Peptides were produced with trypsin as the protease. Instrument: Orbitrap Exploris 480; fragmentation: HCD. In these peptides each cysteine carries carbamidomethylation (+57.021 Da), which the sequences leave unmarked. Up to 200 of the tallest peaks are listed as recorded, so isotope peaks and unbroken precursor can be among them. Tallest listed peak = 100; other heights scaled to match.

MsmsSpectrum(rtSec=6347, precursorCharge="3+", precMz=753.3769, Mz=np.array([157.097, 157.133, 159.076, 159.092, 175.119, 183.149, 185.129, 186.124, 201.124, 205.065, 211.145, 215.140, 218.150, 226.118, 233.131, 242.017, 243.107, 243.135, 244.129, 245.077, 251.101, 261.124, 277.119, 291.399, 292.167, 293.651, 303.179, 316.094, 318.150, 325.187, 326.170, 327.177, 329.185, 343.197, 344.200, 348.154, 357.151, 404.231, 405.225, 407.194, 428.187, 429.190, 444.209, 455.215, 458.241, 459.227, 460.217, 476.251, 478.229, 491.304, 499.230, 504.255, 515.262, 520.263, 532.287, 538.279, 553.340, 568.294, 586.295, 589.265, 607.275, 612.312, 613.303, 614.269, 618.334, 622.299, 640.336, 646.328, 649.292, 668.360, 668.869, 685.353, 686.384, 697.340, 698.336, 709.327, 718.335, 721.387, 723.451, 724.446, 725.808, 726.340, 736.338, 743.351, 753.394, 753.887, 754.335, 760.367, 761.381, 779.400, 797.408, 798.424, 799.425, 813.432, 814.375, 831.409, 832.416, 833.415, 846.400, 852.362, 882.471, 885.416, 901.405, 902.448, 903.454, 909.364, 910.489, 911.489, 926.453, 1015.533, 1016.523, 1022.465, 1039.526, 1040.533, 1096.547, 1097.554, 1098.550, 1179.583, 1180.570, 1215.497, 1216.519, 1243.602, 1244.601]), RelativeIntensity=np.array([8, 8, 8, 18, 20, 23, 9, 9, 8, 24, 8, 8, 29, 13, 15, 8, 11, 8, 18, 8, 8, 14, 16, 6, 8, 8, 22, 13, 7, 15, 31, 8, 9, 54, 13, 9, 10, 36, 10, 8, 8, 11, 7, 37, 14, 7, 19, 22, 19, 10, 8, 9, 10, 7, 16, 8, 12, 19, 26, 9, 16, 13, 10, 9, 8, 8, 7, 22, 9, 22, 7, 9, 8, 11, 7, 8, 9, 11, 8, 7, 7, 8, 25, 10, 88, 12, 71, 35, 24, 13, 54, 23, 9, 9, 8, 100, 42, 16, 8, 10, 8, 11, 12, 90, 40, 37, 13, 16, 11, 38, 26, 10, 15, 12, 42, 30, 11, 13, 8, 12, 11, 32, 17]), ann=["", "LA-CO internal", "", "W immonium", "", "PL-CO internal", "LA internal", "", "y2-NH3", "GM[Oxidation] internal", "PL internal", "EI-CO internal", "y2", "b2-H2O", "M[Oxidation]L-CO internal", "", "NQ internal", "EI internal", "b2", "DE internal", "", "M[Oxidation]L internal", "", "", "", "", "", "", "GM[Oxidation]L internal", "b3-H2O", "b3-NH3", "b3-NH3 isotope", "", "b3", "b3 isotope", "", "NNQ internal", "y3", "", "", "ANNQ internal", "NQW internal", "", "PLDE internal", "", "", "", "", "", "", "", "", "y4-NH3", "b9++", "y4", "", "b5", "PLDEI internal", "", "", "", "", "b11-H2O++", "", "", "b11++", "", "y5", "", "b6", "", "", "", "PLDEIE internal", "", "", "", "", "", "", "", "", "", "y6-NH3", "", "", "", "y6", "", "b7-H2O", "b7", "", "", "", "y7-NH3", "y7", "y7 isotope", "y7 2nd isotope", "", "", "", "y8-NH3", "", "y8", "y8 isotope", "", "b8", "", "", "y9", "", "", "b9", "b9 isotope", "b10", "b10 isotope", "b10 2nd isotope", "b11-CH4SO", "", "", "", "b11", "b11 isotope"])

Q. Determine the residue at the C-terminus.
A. Lysine, K.

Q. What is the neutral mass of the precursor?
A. Computed: 2257.109 Da. Method: (m/z − 1.00728) × 3.

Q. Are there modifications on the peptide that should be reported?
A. Yes, the peptide is modified: oxidation on M11.

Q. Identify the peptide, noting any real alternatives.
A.
* KDVPLDEIEGM[Oxidation]LAANNQWAK [0.99]

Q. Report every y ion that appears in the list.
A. y2, y3, y4, y5, y6, y7, y8 and y9.